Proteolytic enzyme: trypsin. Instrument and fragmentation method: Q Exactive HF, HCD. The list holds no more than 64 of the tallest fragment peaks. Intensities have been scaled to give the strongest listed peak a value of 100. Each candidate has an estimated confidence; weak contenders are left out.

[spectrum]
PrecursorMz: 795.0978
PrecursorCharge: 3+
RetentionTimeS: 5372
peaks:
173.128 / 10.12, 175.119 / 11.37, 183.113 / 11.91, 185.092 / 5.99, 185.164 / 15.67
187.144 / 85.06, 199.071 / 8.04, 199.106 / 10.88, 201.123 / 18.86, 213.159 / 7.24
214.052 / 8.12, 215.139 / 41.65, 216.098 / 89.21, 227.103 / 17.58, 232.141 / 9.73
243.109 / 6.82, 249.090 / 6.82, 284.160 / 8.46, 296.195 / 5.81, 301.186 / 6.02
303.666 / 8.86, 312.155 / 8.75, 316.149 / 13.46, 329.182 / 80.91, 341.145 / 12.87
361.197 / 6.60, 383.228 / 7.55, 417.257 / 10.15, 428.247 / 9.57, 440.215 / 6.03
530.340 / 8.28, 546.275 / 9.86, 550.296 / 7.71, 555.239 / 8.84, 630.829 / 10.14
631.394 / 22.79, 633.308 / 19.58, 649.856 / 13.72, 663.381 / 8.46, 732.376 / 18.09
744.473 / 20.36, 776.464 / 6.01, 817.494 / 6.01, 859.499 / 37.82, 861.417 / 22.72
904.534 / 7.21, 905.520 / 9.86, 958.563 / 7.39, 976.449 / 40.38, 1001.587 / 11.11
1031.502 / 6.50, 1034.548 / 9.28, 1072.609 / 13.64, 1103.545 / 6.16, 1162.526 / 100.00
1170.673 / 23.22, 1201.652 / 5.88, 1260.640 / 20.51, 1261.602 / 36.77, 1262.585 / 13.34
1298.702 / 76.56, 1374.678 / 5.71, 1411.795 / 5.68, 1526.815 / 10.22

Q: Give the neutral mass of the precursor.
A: Multiplying (m/z − 1.00728) by 3 gives a neutral mass of 2382.272 Da.

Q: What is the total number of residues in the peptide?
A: 21 residues in total.

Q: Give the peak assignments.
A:
187.144,a(2)+
329.182,int. QTV
1298.702,y(11)+
215.139,b(2)+
859.499,y(7)+
631.394,y(5)+
744.473,y(6)+
649.856,y(11)++
1072.609,y(9)+
316.149,int. TVD
341.145,int. PEN
175.119,y(1)+
1526.815,y(13)+
417.257,y(3)+
232.141,y(2)+
428.247,int. ILSN
555.239,int. PENVD
530.340,y(4)+
958.563,y(8)+
440.215,int. PENV
1201.652,y(10)+
1411.795,y(12)+

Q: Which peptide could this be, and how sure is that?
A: {"TILSNQTVDIPENVDITLK(+57.02)GR": "90%"}

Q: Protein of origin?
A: Large ribosomal subunit protein uL6 (RPL9, P32969, Homo sapiens), residues 3 to 23.

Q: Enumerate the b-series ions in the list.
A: b2.